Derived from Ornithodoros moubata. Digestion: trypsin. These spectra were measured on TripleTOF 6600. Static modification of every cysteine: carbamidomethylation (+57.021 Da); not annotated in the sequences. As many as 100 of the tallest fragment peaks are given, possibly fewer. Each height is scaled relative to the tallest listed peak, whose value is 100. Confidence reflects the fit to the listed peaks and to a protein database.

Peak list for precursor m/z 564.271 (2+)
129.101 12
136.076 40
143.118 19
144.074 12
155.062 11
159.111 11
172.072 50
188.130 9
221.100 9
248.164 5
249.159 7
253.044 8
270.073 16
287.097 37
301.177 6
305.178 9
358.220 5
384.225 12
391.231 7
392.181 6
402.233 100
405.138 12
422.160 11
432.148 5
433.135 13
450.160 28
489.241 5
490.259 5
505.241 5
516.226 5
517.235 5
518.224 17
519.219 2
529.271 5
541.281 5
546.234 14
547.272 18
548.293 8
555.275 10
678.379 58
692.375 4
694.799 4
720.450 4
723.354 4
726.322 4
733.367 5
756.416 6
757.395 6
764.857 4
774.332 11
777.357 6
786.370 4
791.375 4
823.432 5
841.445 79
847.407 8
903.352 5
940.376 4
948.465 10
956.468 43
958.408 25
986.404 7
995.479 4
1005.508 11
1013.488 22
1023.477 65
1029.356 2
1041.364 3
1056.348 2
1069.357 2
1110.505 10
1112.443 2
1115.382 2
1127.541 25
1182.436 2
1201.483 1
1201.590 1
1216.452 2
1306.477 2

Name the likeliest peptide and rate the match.
#1 NGDYIYPGTK, probability 0.99

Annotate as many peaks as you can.
129.101 = y1-18; 136.076 = Y immonium; 144.074 = a2; 172.072 = b2; 270.073 = b3-17; 287.097 = b3; 305.178 = y3; 384.225 = y4-18; 392.181 = int(DYI); 402.233 = y4; 432.148 = b4-18; 433.135 = b4-17; 450.160 = b4; 678.379 = y6; 823.432 = y7-18; 841.445 = y7; 956.468 = y8; 995.479 = y9-18; 1013.488 = y9

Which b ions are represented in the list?
b2, b3 and b4.

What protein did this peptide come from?
Phospholipase A2 (M9W8K4), residues 82 to 91.

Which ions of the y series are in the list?
y3, y4, y6, y7, y8 and y9.